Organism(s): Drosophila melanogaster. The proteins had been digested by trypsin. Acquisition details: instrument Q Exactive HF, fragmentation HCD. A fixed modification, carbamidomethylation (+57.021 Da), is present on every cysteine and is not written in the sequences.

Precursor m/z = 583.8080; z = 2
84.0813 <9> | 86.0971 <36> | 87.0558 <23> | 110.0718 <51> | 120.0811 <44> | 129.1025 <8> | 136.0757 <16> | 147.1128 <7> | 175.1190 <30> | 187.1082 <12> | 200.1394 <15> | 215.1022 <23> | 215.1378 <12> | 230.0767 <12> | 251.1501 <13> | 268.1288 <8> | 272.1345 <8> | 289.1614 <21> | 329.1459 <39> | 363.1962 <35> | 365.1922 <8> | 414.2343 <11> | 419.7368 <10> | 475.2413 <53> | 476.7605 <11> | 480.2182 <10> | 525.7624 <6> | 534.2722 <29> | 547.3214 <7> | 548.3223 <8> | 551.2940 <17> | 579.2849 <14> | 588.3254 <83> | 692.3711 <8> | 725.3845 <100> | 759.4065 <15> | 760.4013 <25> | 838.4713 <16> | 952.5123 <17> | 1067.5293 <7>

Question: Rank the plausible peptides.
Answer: VDNLHLWNR
Certainty: firm, 99%
Runners-up: -

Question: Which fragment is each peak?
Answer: 86.0971 = imm L/I | 87.0558 = imm N | 110.0718 = imm H | 175.1190 = y1 | 187.1082 = a2 | 215.1022 = b2 | 230.0767 = int. DN | 251.1501 = int. LH | 272.1345 = y2-NH3 | 289.1614 = y2 | 329.1459 = b3 | 363.1962 = y5^2+ | 365.1922 = int. NLH | 419.7368 = y6^2+ | 475.2413 = y3 | 476.7605 = y7^2+ | 480.2182 = int. DNLH | 525.7624 = y8-NH3^2+ | 534.2722 = y8^2+ | 551.2940 = a5 | 579.2849 = b5 | 588.3254 = y4 | 692.3711 = b6 | 725.3845 = y5 | 838.4713 = y6 | 952.5123 = y7 | 1067.5293 = y8